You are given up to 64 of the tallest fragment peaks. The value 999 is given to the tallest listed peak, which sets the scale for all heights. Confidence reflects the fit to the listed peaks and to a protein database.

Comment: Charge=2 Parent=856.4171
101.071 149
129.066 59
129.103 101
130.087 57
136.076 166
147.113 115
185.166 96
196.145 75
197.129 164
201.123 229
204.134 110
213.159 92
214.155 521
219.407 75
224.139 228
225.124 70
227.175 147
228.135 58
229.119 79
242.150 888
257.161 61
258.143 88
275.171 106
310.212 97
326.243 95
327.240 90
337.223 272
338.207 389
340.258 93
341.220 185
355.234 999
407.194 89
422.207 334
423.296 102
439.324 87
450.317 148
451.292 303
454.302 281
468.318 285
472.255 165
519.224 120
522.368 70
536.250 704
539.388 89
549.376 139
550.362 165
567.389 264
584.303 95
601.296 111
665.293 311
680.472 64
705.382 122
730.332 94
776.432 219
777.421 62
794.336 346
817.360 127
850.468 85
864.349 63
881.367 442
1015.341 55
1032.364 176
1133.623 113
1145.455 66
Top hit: QLILVLC(+47.98)SEENM(+15.99)QK
Certainty: fairly confident, 90%
PTMs: trioxidation on C7 and oxidation on M12 | Calculated mass: 1710.8168 Da | Matched intensity: 76% | Cleavages seen: 12 of 13 | Source protein: Leucine-rich PPR motif-containing protein, mitochondrial (LRPPRC, P42704) | Location: 684-697 | Residues the ladder does not order: Q1-L2
Fragment annotation: 147.113: y1 +K | 275.171: y2 +Q | 422.207: y3 +M(+15.99) | 536.250: y4 +N | 665.293: y5 +E | 794.336: y6 +E | 881.367: y7 +S | 1032.364: y8 +C(+47.98) | 1145.455: y9 +L | 242.150: b2 +QL | 355.234: b3 +I | 468.318: b4 +L | 567.389: b5 +V | 680.472: b6 +L | 129.103: y1-H2O | 130.087: y1-NH3 | 257.161: y2-H2O | 258.143: y2-NH3 | 472.255: y4-CH4SO | 519.224: y4-NH3 | 601.296: y5-CH4SO | 730.332: y6-CH4SO | 864.349: y7-NH3 | 1015.341: y8-NH3 | 224.139: b2-H2O | 225.124: b2-NH3 | 337.223: b3-H2O | 338.207: b3-NH3 | 451.292: b4-NH3 | 549.376: b5-H2O | 550.362: b5-NH3 | 101.071: a1 | 214.155: a2 | 327.240: a3 | 539.388: a5 | 185.166: int(LV-CO) | 213.159: int(LV) | 227.175: int(LI) | 326.243: int(ILV) | 340.258: int(LIL)

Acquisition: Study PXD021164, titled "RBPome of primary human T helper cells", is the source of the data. Organism of origin: Homo sapiens. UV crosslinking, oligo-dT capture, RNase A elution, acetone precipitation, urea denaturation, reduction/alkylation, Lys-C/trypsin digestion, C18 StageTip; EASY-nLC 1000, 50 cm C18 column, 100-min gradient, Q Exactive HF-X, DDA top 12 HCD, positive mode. Sample conditions: material: induced regulatory CD4+ T cells; treatment: UV crosslinking; extract: oligo-dT RNA interactome capture eluate, RNase treated. Proteins were subjected to digestion with trypsin. Acquired with HCD fragmentation.